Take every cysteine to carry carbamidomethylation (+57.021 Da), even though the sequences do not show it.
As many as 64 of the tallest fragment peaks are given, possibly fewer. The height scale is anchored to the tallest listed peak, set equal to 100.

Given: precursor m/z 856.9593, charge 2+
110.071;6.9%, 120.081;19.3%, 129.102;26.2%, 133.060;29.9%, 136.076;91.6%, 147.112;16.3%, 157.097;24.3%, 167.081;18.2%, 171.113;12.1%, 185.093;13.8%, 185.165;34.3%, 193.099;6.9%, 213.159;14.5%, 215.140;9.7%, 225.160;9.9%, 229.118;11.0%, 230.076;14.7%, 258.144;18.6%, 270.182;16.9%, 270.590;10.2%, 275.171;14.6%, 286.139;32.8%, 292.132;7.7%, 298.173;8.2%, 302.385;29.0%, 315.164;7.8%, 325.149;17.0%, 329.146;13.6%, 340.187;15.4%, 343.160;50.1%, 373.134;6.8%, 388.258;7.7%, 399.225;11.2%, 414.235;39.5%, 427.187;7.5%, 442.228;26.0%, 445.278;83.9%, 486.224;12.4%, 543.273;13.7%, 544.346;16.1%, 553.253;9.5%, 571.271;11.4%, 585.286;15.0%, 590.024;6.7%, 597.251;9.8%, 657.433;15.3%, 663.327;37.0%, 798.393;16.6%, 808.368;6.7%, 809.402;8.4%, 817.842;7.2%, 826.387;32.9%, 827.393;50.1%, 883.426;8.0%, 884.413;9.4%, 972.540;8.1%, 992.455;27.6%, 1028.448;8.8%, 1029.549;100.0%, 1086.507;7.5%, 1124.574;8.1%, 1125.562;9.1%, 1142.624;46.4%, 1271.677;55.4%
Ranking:
  GDLGVEIGDAELVGIQK: 0.98
Modified residues: none; Precursor error: +2.8 ppm; Explained intensity: 49%; Backbone bonds with an ion: 12 of 16; Neutral mass: 1711.904 Da; Order not shown by the fragments: G1-L3, D9-E11
What each peak is:
110.071;6.9% (n/a), 120.081;19.3% (n/a), 129.102;26.2% (y1-18), 133.060;29.9% (n/a), 136.076;91.6% (n/a), 147.112;16.3% (y1), 157.097;24.3% (n/a), 167.081;18.2% (n/a), 171.113;12.1% (n/a), 185.093;13.8% (n/a), 185.165;34.3% (n/a), 193.099;6.9% (n/a), 213.159;14.5% (n/a), 215.140;9.7% (n/a), 225.160;9.9% (n/a), 229.118;11.0% (n/a), 230.076;14.7% (n/a), 258.144;18.6% (a3), 270.182;16.9% (int. LGV), 270.590;10.2% (n/a), 275.171;14.6% (y2), 286.139;32.8% (b3), 292.132;7.7% (n/a), 298.173;8.2% (n/a), 302.385;29.0% (n/a), 315.164;7.8% (a4), 325.149;17.0% (b4-18), 329.146;13.6% (n/a), 340.187;15.4% (n/a), 343.160;50.1% (b4), 373.134;6.8% (int. GDAE), 388.258;7.7% (y3), 399.225;11.2% (int. LGVE), 414.235;39.5% (a5), 427.187;7.5% (n/a), 442.228;26.0% (b5), 445.278;83.9% (y4), 486.224;12.4% (n/a), 543.273;13.7% (a6), 544.346;16.1% (y5), 553.253;9.5% (b6-18), 571.271;11.4% (b6), 585.286;15.0% (n/a), 590.024;6.7% (n/a), 597.251;9.8% (n/a), 657.433;15.3% (y6), 663.327;37.0% (n/a), 798.393;16.6% (n/a), 808.368;6.7% (n/a), 809.402;8.4% (n/a), 817.842;7.2% (n/a), 826.387;32.9% (n/a), 827.393;50.1% (n/a), 883.426;8.0% (n/a), 884.413;9.4% (n/a), 972.540;8.1% (y9), 992.455;27.6% (n/a), 1028.448;8.8% (n/a), 1029.549;100.0% (y10), 1086.507;7.5% (n/a), 1124.574;8.1% (n/a), 1125.562;9.1% (n/a), 1142.624;46.4% (y11), 1271.677;55.4% (y12)

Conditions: enzyme=trypsin. The instrument was Orbitrap Fusion. Processing: isotope clusters collapsed and converted to charge 1; other peaks left as measured.